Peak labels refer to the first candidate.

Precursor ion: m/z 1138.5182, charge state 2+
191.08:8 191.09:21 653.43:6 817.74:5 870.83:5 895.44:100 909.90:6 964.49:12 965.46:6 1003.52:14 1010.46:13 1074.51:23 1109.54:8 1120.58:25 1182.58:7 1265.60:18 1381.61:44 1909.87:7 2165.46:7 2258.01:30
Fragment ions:
895.44 y7
1010.46 y8
1109.54 y9
1265.60 y11
1381.61 b14
Assignment: AEENASTGNHGVVDPTHQQER 60%
Observed mass: 2275.022 Da

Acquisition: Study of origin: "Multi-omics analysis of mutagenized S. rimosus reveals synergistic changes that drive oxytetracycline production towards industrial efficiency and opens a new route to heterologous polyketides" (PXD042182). Organism: Streptomyces rimosus subsp. rimosus. Experimental condition: material: cells. Protein cleavage by trypsin. Instrument = Q Exactive HF. Where isotope peaks gave a fragment's charge, it was converted to its singly charged m/z.